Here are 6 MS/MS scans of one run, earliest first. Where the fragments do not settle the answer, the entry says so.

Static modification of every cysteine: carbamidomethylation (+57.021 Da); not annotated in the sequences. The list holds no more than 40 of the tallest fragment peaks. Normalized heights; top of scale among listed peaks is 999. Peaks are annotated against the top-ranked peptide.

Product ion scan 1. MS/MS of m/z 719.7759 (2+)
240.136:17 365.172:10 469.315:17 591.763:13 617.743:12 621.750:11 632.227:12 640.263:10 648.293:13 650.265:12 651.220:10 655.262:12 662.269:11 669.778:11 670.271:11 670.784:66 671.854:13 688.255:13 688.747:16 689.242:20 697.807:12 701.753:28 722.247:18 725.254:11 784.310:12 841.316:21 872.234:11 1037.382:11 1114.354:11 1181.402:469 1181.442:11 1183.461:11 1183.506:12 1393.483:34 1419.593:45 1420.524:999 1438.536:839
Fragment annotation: 841.316 y7 | 1181.402 y9 | 655.262 y10 2+ | 722.247 y6-H2O | 240.136 b2-H2O | 670.784 p-H3PO4 2+ | 1438.536 p
Putative peptide: EKPY[Phospho]TCSECGK
Conf.: 0.90

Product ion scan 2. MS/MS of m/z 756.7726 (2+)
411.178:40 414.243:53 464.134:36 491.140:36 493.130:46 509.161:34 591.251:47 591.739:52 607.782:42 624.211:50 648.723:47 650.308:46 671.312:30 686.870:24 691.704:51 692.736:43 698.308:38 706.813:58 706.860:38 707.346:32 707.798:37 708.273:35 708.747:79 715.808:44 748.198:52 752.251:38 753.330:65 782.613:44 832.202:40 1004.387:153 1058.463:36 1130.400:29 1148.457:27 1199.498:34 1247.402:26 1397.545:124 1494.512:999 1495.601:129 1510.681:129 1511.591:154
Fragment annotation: 1004.387 y8 | 1247.402 y9 | 624.211 y9 2+ | 692.736 y10 2+ | 509.161 b3 | 491.140 b3-H2O | 832.202 b5-NH3
Putative peptide: QHY[Phospho]PY[Phospho]GGPYDR
Conf.: 0.55
Lower-ranked matches: QHY[Phospho]PYGGPY[Phospho]DR, probability 0.30
The doubt is over which residue is modified.
Taxon: Homo sapiens

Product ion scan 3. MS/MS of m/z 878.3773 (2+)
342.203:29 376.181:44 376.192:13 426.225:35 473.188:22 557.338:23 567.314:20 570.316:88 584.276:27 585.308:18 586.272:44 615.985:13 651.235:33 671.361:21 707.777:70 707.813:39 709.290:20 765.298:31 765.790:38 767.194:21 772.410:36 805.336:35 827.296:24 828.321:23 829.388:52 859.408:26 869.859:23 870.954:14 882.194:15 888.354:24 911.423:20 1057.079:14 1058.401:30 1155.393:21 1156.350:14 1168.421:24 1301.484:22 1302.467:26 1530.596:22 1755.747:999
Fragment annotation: 376.181 y4 | 584.276 y6 | 827.296 y7 | 1301.484 y11 | 651.235 y11 2+ | 707.777 y12 2+ | 765.298 y13 2+ | 342.203 b3 | 570.316 b5 | 805.336 b14 2+ | 1168.421 y10-H2O | 911.423 b8-H2O | 829.388 p-H3PO4 2+ | 869.859 p-NH3 2+ | 1755.747 p | 473.188 internal DIDE
Putative peptide: LLDIDETEY[Phospho]HADGGK
Conf.: 0.95
Taxon: Homo sapiens

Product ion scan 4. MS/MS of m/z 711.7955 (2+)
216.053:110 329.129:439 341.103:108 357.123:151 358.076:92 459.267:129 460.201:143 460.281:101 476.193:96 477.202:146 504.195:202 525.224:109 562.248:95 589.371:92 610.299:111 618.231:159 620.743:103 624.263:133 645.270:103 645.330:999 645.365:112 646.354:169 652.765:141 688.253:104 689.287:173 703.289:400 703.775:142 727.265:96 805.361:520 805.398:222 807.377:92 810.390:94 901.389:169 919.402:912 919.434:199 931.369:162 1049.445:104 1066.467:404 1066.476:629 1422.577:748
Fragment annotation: 459.267 y4 | 645.330 y6 | 805.361 y7 | 919.402 y8 | 460.201 y8 2+ | 1066.476 y9 | 357.123 b2 | 504.195 b3 | 618.231 b4 | 901.389 y8-H2O | 1049.445 y9-NH3 | 525.224 y9-NH3 2+ | 329.129 a2 | 476.193 a3 | 703.289 p-NH3 2+ | 1422.577 p
Putative peptide: Y[Phospho]LFNCGEGVQR
Conf.: 0.99
Taxon: Homo sapiens

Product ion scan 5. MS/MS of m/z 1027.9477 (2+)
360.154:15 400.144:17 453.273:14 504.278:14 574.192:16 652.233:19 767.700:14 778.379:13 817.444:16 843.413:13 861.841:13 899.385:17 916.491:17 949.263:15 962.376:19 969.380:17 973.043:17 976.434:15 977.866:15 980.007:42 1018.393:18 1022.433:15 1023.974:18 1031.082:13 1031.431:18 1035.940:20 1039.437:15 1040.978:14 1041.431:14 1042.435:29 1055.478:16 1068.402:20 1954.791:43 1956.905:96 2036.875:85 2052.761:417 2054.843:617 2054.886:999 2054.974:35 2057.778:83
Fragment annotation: 817.444 y7 | 916.491 y8 | 360.154 b4 | 400.144 b5-NH3 | 1041.431 b12-H3PO4 | 2054.886 p
Putative peptide: NGTSGSDS[Phospho]PGQAVEAEEIVK
Conf.: 0.55
Lower-ranked matches: another sequence or form, probability 0.45

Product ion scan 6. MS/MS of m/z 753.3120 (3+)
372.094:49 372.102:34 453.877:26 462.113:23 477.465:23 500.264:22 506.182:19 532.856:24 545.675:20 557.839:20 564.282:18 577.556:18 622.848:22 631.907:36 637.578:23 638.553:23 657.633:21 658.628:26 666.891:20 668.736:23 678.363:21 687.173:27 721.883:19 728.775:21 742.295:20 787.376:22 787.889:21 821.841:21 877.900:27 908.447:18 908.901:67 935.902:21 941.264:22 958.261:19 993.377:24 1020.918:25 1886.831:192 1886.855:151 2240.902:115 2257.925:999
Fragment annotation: 564.282 y10 2+ | 1886.831 y16 | 372.094 b2 | 2257.925 p
Putative peptide: Y[Phospho]QAY[Phospho]MSNLESHSAILDQK
Conf.: 0.45
Lower-ranked matches: another sequence or form, probability 0.55

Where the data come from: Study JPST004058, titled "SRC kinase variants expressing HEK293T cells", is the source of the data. Source organism: Homo sapiens. The digesting enzyme was trypsin.